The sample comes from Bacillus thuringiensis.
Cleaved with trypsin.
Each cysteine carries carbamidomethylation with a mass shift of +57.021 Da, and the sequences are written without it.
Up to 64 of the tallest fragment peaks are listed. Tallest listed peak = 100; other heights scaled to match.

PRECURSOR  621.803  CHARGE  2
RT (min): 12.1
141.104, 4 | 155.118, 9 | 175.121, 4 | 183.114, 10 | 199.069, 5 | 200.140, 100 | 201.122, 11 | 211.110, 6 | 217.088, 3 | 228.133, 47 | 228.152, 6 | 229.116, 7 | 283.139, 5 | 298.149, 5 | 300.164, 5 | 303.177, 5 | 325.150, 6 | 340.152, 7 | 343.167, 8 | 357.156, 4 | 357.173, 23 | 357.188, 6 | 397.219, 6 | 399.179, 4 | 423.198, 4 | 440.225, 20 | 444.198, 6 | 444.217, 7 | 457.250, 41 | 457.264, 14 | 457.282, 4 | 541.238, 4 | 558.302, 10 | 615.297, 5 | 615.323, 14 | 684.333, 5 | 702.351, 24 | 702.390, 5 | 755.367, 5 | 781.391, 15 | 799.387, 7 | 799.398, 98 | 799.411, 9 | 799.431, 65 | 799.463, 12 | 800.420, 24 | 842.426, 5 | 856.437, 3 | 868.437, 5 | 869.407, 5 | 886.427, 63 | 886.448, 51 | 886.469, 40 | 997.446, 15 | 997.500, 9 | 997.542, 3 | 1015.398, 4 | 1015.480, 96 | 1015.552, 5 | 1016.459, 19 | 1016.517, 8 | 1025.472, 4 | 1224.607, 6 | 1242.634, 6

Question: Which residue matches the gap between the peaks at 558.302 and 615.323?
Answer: Delta = 57.021; match: glycine (G) (residue mass 57.021).

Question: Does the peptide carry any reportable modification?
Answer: No, none to report.

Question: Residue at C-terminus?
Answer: That is arginine (R).

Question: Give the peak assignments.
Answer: 175.121 -> y1 +R, 303.177 -> y3 +GA, 457.250 -> y5 +PG, 558.302 -> y6 +T, 615.323 -> y7 +G, 702.351 -> y8 +S, 799.411 -> y9 +P, 886.448 -> y10 +S, 1015.480 -> y11 +E, 228.133 -> b2 +NI, 357.173 -> b3 +E, 444.217 -> b4 +S, 997.446 -> b11, 343.167 -> y4-NH3, 440.225 -> y5-NH3, 684.333 -> y8-H2O, 781.391 -> y9-H2O, 868.437 -> y10-H2O, 869.407 -> y10-NH3, 211.110 -> b2-NH3, 340.152 -> b3-NH3, 200.140 -> a2, 283.139 -> internal PGGA

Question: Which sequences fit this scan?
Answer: {"NIESPSGTPGGAR": 0.99}

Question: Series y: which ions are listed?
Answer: y1, y3, y5, y6, y7, y8, y9, y10 and y11.

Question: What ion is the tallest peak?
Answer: The peak at m/z 200.140 is the ion a2, which here means the first 2 residues (NI), charge 1+, minus CO.

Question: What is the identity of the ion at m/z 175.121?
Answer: m/z 175.121 is y1: the last residue (R), charge 1+.

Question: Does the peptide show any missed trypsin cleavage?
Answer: Zero missed sites.